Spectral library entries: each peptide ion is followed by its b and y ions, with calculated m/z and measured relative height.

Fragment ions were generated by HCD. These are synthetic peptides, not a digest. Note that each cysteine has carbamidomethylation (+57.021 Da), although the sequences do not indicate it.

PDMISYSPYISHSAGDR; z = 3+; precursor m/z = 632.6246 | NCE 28
(175.119;10) = y1,
(213.087;60) = b2,
(321.651;6) = y6^2+,
(344.127;63) = b3,
(365.167;6) = y7^2+,
(418.204;5) = y4,
(421.709;5) = y8^2+,
(457.212;26) = b4,
(505.237;14) = y5,
(544.244;10) = b5,
(551.767;58) = y10^2+,
(595.283;54) = y11^2+,
(642.295;12) = y6,
(676.815;25) = y12^2+,
(707.307;3) = b6,
(720.331;100) = y13^2+,
(729.327;33) = y7,
(775.353;4) = b14^2+,
(776.873;35) = y14^2+,
(842.393;32) = y15^2+,
(842.411;32) = y8,
(899.907;19) = y16^2+,
(1005.475;6) = y9,
(1054.455;3) = b9,
(1102.528;24) = y10,
(1189.560;7) = y11

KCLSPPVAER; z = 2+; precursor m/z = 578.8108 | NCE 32
(175.119;13) = y1,
(289.133;20) = b2,
(304.162;1) = y2,
(334.690;7) = y6^2+,
(375.199;3) = y3,
(378.206;1) = y7^2+,
(402.217;9) = b3,
(474.267;1) = y4,
(489.249;12) = b4,
(514.763;3) = y9^2+,
(571.320;13) = y5,
(586.302;1) = b5,
(668.373;100) = y6,
(755.405;76) = y7,
(782.423;2) = b7,
(853.460;1) = b8,
(868.489;84) = y8,
(982.503;2) = b9,
(1028.519;76) = y9

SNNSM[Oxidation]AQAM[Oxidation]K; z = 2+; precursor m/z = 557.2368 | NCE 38
(147.113;35) = y1,
(202.082;100) = b2,
(294.148;48) = y2,
(316.125;12) = b3,
(365.185;44) = y3,
(493.244;20) = y4,
(564.281;39) = y5,
(711.316;15) = y6,
(798.348;15) = y7

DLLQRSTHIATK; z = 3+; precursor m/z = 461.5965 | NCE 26
(147.113;5) = y1,
(229.118;21) = b2,
(248.160;5) = y2,
(319.198;10) = y3,
(432.282;7) = y4,
(457.264;3) = y8^2+,
(476.254;14) = b8^2+,
(521.294;32) = y9^2+,
(568.315;14) = b10^2+,
(569.341;15) = y5,
(577.836;100) = y10^2+,
(618.838;5) = b11^2+

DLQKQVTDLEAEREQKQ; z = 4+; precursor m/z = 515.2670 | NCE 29
(147.076;98) = y1,
(229.118;51) = b2,
(275.171;16) = y2,
(307.169;8) = b5^2+,
(356.703;5) = b6^2+,
(357.177;15) = b3,
(403.230;7) = y3,
(407.227;13) = b7^2+,
(444.730;29) = y7^2+,
(449.556;4) = y11^3+,
(485.272;14) = b4,
(509.252;61) = y8^2+,
(532.273;7) = y4,
(565.794;59) = y9^2+,
(567.964;23) = y14^3+,
(610.650;10) = y15^3+,
(613.330;49) = b5,
(623.307;100) = y10^2+,
(648.345;6) = y16^3+,
(673.831;77) = y11^2+,
(712.399;17) = b6,
(723.365;16) = y12^2+,
(787.394;12) = y13^2+,
(813.446;6) = b7,
(817.416;7) = y6,
(851.442;4) = y14^2+,
(888.453;9) = y7,
(928.473;7) = b8,
(1017.496;6) = y8

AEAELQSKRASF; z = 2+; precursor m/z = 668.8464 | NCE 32
(166.086;16) = y1,
(201.087;89) = b2,
(272.124;52) = b3,
(401.167;27) = b4,
(468.767;30) = y8^2+,
(480.257;25) = y4,
(514.251;9) = b5,
(533.288;31) = y9^2+,
(568.807;65) = y10^2+,
(586.307;15) = b11^2+,
(608.352;17) = y5,
(633.328;14) = y11^2+,
(695.383;68) = y6,
(823.442;100) = y7,
(936.526;70) = y8,
(1065.569;37) = y9,
(1136.606;46) = y10

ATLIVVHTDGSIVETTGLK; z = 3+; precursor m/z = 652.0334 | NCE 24
(147.113;2) = y1,
(173.092;29) = b2,
(260.197;1) = y2,
(286.176;10) = b3,
(317.218;2) = y3,
(324.682;1) = y6^2+,
(367.732;1) = b7^2+,
(374.216;12) = y7^2+,
(399.260;9) = b4,
(418.266;2) = y4,
(430.758;6) = y8^2+,
(474.274;1) = y9^2+,
(475.769;1) = b9^2+,
(498.329;4) = b5,
(502.785;1) = y10^2+,
(504.280;1) = b10^2+,
(519.314;11) = y5,
(547.796;4) = b11^2+,
(597.397;1) = b6,
(604.338;2) = b12^2+,
(610.822;1) = y12^2+,
(648.356;31) = y6,
(653.872;2) = b13^2+,
(679.352;21) = y13^2+,
(718.393;1) = b14^2+,
(728.886;26) = y14^2+,
(734.456;1) = b7,
(747.425;47) = y7,
(768.917;1) = b15^2+,
(778.420;80) = y15^2+,
(834.962;100) = y16^2+,
(860.509;6) = y8,
(891.504;92) = y17^2+,
(904.494;2) = b18^2+,
(942.028;6) = y18^2+,
(947.541;2) = y9,
(950.531;1) = b9,
(1004.562;4) = y10,
(1007.552;2) = b10,
(1094.584;9) = b11,
(1119.589;3) = y11,
(1207.668;4) = b12,
(1220.637;6) = y12,
(1306.737;1) = b13,
(1357.696;2) = y13,
(1456.764;1) = y14

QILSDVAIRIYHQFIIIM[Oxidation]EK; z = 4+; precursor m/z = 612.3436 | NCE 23
(147.113;1) = y1,
(242.150;8) = b2,
(325.183;1) = y5^2+,
(355.234;1) = b3,
(423.191;1) = y3,
(513.288;2) = b13^3+,
(519.289;3) = y8^2+,
(536.275;4) = y4,
(557.293;1) = b5,
(562.310;2) = b14^3+,
(573.992;1) = y13^3+,
(597.671;5) = y14^3+,
(600.005;1) = b15^3+,
(630.694;14) = y15^3+,
(649.359;9) = y5,
(669.036;24) = y16^3+,
(698.047;100) = y17^3+,
(705.399;3) = b12^2+,
(735.742;73) = y18^3+,
(762.443;7) = y6,
(773.436;5) = y19^3+,
(909.511;6) = y7,
(1003.051;1) = y16^2+

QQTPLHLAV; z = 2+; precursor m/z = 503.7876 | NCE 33
(118.086;51) = y1,
(189.123;51) = y2,
(257.124;39) = b2,
(302.207;11) = y3,
(325.205;39) = y6^2+,
(353.188;29) = b6^2+,
(358.172;15) = b3,
(375.729;7) = y7^2+,
(409.730;4) = b7^2+,
(439.266;72) = y4,
(445.248;16) = b8^2+,
(552.350;19) = y5,
(568.309;17) = b5,
(649.403;100) = y6,
(705.368;11) = b6,
(750.451;57) = y7

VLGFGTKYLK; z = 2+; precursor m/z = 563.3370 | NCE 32
(147.113;10) = y1,
(213.160;26) = b2,
(260.197;3) = y2,
(270.181;11) = b3,
(355.216;2) = y6^2+,
(423.260;4) = y3,
(428.750;9) = y7^2+,
(457.261;31) = y8^2+,
(513.803;35) = y9^2+,
(551.355;3) = y4,
(652.403;3) = y5,
(709.424;24) = y6,
(856.493;11) = y7,
(866.477;2) = b8,
(913.514;100) = y8,
(979.561;2) = b9,
(1026.598;12) = y9

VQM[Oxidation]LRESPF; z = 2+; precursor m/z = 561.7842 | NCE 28
(166.086;1) = y1,
(228.134;40) = b2,
(263.139;100) = y2,
(350.171;6) = y3,
(375.170;7) = b3,
(387.202;3) = b6^2+,
(430.718;10) = b7^2+,
(448.221;1) = y7^2+,
(479.245;4) = b8^2+,
(488.254;1) = b4,
(512.250;20) = y8^2+,
(635.315;15) = y5,
(644.355;5) = b5,
(748.399;22) = y6,
(773.397;8) = b6,
(860.429;57) = b7,
(895.434;72) = y7,
(1023.493;7) = y8

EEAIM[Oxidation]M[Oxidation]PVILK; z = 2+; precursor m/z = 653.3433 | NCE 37
(147.113;100) = y1,
(260.197;60) = y2,
(373.281;8) = y3,
(933.406;38) = b8,
(1046.490;16) = b9

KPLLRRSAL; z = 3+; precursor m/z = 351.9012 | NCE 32
(132.102;3) = y1,
(203.139;1) = y2,
(301.690;1) = y5^2+,
(304.716;1) = b5^2+,
(339.239;1) = b3,
(358.232;6) = y6^2+,
(414.774;7) = y7^2+,
(446.272;3) = y4,
(463.301;100) = y8^2+,
(602.373;1) = y5,
(715.457;1) = y6,
(828.541;1) = y7